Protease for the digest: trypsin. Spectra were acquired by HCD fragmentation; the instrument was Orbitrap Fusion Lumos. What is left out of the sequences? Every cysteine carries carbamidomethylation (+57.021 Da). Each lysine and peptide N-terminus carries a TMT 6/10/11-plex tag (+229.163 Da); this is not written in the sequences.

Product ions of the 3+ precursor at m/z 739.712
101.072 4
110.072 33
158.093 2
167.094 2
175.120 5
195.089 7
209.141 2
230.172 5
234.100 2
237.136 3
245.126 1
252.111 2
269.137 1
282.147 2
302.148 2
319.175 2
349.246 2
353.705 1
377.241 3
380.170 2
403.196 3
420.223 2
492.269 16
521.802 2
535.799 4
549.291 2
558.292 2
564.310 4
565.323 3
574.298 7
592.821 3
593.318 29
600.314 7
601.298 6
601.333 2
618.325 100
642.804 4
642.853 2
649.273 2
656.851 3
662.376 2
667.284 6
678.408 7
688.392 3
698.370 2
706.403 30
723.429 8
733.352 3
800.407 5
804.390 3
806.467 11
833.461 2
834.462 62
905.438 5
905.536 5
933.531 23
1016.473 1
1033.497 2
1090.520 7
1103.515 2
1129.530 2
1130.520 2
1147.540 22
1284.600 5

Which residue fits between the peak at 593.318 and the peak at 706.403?
The interval measures 113.085 and matches leucine or isoleucine (L/I), residue mass 113.084.

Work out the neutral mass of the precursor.
2216.114 Da [(m/z − 1.00728) × 3].

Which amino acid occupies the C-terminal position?
R, that is, arginine.

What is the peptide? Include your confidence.
FDTLQVHGGQTADPTTGSR - firm

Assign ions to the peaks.
y1+ (175.120), y3+ (319.175), y4+ (420.223), y6+ (618.325), y7+ (733.352), y8+ (804.390), y9+ (905.438), y10+ (1033.497), y11+ (1090.520), y12+ (1147.540), y13+ (1284.600), y13++ (642.804), b1+ (377.241), b2+ (492.269), b3+ (593.318), b4+ (706.403), b5+ (834.462), b6+ (933.531), b7++ (535.799), b8++ (564.310), b9++ (592.821), b10++ (656.851), b13++ (800.407), y1-NH3+ (158.093), y2-NH3+ (245.126), y3-NH3+ (302.148), y4-NH3+ (403.196), y6-H2O+ (600.314), y6-NH3+ (601.298), y10-NH3+ (1016.473), y12-H2O+ (1129.530), y12-NH3+ (1130.520), b4-H2O+ (688.392), b11-H2O++ (698.370), a1+ (349.246), a3+ (565.323), a4+ (678.408), a5+ (806.467), a6+ (905.536), int. HG-CO (167.094), int. HG (195.089), int. VH-CO (209.141), int. VH (237.136), int. HGG (252.111), int. HGGQ (380.170), Imm-Q (101.072), Imm-H (110.072), cleaved tag (230.172)

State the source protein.
O-acetylhomoserine/O-acetylserine sulfhydrylase (Dhaf_1146, B8G0Z0), residues 8 to 26.

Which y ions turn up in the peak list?
y1, y3, y4, y6, y7, y8, y9, y10, y11, y12 and y13.

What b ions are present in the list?
b1, b2, b3, b4, b5, b6, b7, b8, b9, b10 and b13.

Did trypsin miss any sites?
None were missed.